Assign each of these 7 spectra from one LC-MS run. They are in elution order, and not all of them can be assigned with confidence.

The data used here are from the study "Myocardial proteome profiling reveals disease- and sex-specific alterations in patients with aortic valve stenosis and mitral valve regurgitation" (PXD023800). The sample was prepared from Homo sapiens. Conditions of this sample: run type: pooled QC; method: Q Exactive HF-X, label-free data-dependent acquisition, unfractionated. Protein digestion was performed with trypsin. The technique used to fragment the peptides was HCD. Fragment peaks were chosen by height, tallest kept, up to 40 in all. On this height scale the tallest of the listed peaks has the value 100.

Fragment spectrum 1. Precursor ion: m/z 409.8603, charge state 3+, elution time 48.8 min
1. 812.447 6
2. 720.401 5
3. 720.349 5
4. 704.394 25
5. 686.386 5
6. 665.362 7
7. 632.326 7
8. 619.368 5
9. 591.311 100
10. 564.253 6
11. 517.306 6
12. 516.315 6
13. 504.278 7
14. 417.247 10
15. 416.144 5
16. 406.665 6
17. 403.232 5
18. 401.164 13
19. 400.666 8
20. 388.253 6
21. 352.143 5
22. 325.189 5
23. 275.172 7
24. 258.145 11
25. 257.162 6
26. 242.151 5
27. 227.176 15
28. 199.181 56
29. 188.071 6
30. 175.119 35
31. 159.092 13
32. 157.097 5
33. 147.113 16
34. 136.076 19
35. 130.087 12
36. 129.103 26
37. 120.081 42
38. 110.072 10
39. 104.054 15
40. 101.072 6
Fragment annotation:
* 147.113 = y1 +K
* 275.172 = y2 +Q
* 388.253 = y3 +I
* 665.362 = y6 +GGY
* 416.144 = b3 +MM[Oxidation]H
* 129.103 = y1-H2O
* 130.087 = y1-NH3
* 257.162 = y2-H2O
* 258.145 = y2-NH3
* 591.311 = y5-NH3
* 352.143 = b3-CH4SO
* 242.151 = IQ internal
* 101.072 = immonium Q
* 104.054 = immonium M
* 110.072 = immonium H
* 120.081 = immonium F
* 136.076 = immonium Y
Hits:
  MM[Oxidation]HFGGYIQK: 60%
  M[Oxidation]MHFGGYIQK: 35%
Positional isomers that this scan does not fully resolve.
Species: Homo sapiens

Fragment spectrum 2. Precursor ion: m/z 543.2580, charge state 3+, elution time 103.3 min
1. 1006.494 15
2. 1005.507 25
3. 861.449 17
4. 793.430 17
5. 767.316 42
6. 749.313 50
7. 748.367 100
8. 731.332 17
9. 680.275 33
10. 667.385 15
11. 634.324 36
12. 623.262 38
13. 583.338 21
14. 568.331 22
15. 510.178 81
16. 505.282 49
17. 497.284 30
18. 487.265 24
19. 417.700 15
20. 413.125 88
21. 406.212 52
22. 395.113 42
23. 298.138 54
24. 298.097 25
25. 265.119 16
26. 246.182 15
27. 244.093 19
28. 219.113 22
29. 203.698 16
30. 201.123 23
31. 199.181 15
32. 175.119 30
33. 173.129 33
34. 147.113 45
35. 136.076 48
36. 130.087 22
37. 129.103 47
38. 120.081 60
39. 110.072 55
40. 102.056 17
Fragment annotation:
* 147.113 = y1 +K
* 246.182 = y2 +V
* 406.212 = y3 +C[Carbamidomethyl]
* 505.282 = y4 +V
* 634.324 = y5 +E
* 748.367 = y6 +N
* 861.449 = y7 +L
* 1005.507 = y9 +GS
* 298.097 = b2 +HC[Carbamidomethyl]
* 413.125 = b3 +D
* 510.178 = b4 +P
* 623.262 = b5 +I
* 767.316 = b7 +GS
* 129.103 = y1-H2O
* 130.087 = y1-NH3
* 395.113 = b3-H2O
* 173.129 = SL-CO internal
* 201.123 = SL internal
* 244.093 = NE internal
* 102.056 = immonium E
* 110.072 = immonium H
Hits:
  HC[Carbamidomethyl]DPIGSLNEVC[Carbamidomethyl]VK: 99%
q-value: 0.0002
Species: Homo sapiens

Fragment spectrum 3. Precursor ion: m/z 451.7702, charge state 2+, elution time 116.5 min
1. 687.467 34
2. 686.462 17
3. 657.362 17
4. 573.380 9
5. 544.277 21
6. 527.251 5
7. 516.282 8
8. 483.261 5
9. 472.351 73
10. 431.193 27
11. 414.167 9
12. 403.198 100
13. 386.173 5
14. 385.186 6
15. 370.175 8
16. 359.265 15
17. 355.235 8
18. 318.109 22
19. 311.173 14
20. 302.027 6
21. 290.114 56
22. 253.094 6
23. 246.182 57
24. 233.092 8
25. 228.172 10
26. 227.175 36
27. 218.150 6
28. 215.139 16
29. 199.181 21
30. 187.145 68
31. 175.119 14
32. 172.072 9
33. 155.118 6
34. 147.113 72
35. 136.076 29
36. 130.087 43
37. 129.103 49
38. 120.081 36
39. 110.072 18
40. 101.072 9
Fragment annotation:
* 147.113 = y1 +K
* 246.182 = y2 +V
* 359.265 = y3 +I
* 472.351 = y4 +L
* 318.109 = b3 +GD[Dehydrated]Y
* 431.193 = b4 +I
* 544.277 = b5 +L
* 657.362 = b6 +I
* 129.103 = y1-H2O
* 130.087 = y1-NH3
* 228.172 = y2-H2O
* 290.114 = a3
* 403.198 = a4
* 516.282 = a5
* 199.181 = IL-CO internal
* 227.175 = IL internal
* 136.076 = immonium Y
Hits:
  GD[Dehydrated]YILIVK: 85%
  anything else: 15%
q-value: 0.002
Species: Homo sapiens

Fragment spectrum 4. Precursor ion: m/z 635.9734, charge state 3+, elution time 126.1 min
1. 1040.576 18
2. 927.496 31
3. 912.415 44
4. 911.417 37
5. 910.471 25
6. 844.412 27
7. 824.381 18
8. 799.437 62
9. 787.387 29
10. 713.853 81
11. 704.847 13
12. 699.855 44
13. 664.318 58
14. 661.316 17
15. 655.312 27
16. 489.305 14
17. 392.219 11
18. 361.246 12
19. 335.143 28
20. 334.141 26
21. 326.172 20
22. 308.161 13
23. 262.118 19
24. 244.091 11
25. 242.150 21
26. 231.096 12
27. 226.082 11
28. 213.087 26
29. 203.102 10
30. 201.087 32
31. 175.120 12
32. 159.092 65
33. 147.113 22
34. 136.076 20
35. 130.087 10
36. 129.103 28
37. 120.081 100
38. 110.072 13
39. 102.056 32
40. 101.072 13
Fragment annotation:
* 664.318 = b12²⁺
* 713.853 = b13²⁺ +V
* 787.387 = b14²⁺ +F
* 844.412 = b15²⁺ +N
* 201.087 = y2-H2O
* 655.312 = b12-H2O²⁺
* 704.847 = b13-H2O²⁺
* 326.172 = PLD internal
* 101.072 = immonium Q
* 102.056 = immonium E
* 110.072 = immonium H
* 120.081 = immonium F
* 136.076 = immonium Y
Hits:
  KPLDYVQDHSSGVFNEA: 80%
  anything else: 20%

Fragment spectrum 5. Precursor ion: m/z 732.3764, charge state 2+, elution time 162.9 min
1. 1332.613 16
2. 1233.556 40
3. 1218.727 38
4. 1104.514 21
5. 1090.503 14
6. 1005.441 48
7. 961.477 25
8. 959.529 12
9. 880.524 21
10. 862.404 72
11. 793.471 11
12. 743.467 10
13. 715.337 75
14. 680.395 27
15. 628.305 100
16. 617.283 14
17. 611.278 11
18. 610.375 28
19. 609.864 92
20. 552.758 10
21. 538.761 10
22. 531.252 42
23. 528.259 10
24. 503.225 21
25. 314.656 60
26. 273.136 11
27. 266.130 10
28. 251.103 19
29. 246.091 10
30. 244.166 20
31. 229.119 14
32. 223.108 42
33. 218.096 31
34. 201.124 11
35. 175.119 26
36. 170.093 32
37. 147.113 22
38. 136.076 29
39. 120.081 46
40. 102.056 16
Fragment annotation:
* 147.113 = y1 +K
* 680.395 = y6
* 793.471 = y7 +I
* 251.103 = b2 +SY
* 223.108 = a2
* 102.056 = immonium E
* 136.076 = immonium Y
Hits:
  SYETW[Trp->Kynurenin]IGIYTVK: 35%
  anything else: 65%

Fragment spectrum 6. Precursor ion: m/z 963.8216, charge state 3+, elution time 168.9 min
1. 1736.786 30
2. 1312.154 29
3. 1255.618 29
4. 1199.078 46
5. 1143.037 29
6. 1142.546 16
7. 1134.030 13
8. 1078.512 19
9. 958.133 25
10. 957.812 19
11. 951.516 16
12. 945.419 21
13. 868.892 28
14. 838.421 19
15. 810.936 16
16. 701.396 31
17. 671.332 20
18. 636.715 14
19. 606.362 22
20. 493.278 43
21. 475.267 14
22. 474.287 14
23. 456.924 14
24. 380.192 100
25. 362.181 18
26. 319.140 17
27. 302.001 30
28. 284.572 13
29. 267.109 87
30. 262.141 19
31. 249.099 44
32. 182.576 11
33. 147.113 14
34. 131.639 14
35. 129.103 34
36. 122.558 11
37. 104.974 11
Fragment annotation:
* 147.113 = y1 +K
* 262.141 = y2 +D
* 474.287 = y4 +LV
* 838.421 = y7 +SNY
* 951.516 = y8 +I
* 1736.786 = y16
* 868.892 = y16²⁺
* 1078.512 = y19²⁺ +W[Trp->Kynurenin]TK
* 1142.546 = y20²⁺ +Q
* 1199.078 = y21²⁺ +I
* 1255.618 = y22²⁺ +I
* 1312.154 = y23²⁺ +I
* 267.109 = b2 +EH
* 380.192 = b3 +I
* 493.278 = b4 +I
* 606.362 = b5 +I
* 129.103 = y1-H2O
* 1134.030 = y20-NH3²⁺
* 249.099 = b2-H2O
* 362.181 = b3-H2O
* 475.267 = b4-H2O
* 957.812 = p-H2O³⁺
* 958.133 = p-NH3³⁺
* 319.140 = QW[Trp->Kynurenin] internal
* 1143.037 = y20²⁺ iso1
Hits:
  EHIIIQW[Trp->Kynurenin]TKPESDGGNEISNYLVDK: 40%
  anything else: 60%

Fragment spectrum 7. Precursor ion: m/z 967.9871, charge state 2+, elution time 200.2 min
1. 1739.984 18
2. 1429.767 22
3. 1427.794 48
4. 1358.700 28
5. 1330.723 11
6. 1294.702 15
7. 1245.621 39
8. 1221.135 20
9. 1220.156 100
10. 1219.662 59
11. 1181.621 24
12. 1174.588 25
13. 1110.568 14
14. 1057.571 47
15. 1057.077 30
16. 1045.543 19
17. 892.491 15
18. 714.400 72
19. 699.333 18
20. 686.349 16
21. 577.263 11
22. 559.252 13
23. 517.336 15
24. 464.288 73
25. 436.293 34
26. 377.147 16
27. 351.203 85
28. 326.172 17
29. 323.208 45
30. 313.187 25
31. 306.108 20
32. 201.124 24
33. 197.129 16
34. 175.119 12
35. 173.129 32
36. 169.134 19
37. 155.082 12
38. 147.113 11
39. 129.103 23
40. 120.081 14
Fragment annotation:
* 147.113 = y1 +K
* 517.336 = y5
* 1045.543 = y9
* 1174.588 = y10 +E
* 1245.621 = y11 +A
* 1358.700 = y12 +L
* 201.124 = b2 +TV
* 577.263 = b5 +DW[Trp->Kynurenin]A
* 129.103 = y1-H2O
* 1181.621 = y11-CH4SO
* 1294.702 = y12-CH4SO
* 559.252 = b5-H2O
* 173.129 = a2
* 377.147 = DW[Trp->Kynurenin]A internal
* 120.081 = immonium F
Hits:
  TVDW[Trp->Kynurenin]ALAEYM[Oxidation]AFGSLLK: 85%
  anything else: 15%
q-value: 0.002